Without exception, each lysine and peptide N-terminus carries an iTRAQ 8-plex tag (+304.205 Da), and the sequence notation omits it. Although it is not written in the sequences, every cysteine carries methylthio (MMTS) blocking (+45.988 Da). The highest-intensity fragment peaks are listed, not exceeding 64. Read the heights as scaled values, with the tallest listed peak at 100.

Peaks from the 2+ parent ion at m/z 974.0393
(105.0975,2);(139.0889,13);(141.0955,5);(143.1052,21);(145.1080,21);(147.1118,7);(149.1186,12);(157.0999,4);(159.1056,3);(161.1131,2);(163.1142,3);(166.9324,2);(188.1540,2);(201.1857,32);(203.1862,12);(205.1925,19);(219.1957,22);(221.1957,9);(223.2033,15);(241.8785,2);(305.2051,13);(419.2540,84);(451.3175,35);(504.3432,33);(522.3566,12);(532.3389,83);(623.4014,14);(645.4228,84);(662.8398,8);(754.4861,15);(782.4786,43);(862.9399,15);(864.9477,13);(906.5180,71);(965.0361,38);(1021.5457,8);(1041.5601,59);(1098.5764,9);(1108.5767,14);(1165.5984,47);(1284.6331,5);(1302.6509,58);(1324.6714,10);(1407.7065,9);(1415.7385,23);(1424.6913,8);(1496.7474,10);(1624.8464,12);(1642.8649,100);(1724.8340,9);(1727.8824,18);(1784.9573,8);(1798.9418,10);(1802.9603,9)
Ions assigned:
mz,ion
645.4228,b(3)
419.2540,b(1)
532.3389,b(2)
906.5180,y(6)
1041.5601,b(7)
1302.6509,y(10)
1165.5984,y(9)
782.4786,b(4)
965.0361,precursor-H2O(2+)
451.3175,y(1)
504.3432,a(2)
1415.7385,y(11)
754.4861,a(4)
623.4014,y(3)
1108.5767,y(8)
522.3566,y(2)
1324.6714,b(10)
1496.7474,b(12)
1098.5764,b(8)
1407.7065,b(11)-H2O
662.8398,b(10)(2+)
1021.5457,y(7)
Likeliest peptide: NIIHGSDGPETAK (very high)
Modifications: only the fixed ones
Matched intensity: 64%
Backbone bonds with an ion: 11 of 12
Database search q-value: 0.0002
Observed mass: 1946.064 Da
Order not fixed by the main ion series: P9-E10

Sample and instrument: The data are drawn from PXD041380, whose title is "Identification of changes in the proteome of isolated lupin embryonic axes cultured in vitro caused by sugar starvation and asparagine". The study's record names Lupinus albus and Lupinus mutabilis. The sample: material: embryonic axes; time: 96 h in vitro culture; medium: Heller medium. Digestion of the proteins employed trypsin. Spectra were acquired on Q Exactive.